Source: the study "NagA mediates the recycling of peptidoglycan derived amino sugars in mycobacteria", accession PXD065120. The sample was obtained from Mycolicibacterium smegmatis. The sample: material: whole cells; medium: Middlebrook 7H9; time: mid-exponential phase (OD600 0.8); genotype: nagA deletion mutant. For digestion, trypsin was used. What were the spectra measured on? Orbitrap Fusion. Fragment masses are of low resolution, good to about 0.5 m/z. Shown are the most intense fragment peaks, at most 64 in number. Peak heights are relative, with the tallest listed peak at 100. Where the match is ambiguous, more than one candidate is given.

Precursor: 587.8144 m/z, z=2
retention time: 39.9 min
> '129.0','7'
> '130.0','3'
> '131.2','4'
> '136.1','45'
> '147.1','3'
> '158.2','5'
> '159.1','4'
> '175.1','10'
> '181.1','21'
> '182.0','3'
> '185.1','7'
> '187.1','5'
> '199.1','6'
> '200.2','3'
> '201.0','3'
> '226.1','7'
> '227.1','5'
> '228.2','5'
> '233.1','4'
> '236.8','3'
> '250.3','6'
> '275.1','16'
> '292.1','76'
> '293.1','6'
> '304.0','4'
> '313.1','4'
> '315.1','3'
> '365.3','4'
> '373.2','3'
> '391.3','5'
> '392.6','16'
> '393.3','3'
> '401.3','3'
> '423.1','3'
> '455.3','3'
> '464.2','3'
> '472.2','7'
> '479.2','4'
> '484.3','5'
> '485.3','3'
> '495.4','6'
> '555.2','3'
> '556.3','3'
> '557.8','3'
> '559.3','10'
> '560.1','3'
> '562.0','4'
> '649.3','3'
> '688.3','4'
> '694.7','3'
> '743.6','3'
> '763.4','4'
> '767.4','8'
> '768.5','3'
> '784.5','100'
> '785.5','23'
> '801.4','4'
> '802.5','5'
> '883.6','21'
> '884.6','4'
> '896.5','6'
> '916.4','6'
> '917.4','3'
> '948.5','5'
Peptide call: YQVPQSPSLR [0.99]
Chemical formula: C52H83N15O16; Monoisotopic mass: 1173.6142 Da; Precursor mass error: +0.0 ppm; Share of listed intensity explained: 55%; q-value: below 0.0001; Protein: Acyl-CoA synthase (fadD28, Q2M5K3); Location: 367-376; Protein's organism: Mycolicibacterium smegmatis; Neutral mass: 1173.614 Da; Stretches of unproven order: Y1-Q2, P4-Q5, P7-L9
Peaks accounted for: 158.2 [y1-17], 175.1 [y1], 275.1 [b2-17], 292.1 [b2], 373.2 [b3-18], 391.3 [b3], 392.6 [y7^2], 455.3 [y4-17], 472.2 [y4], 559.3 [y5], 560.1 [y5 isotope], 767.4 [y7-17], 768.5 [y7-17 isotope], 784.5 [y7], 785.5 [y7 isotope], 883.6 [y8], 884.6 [y8 isotope]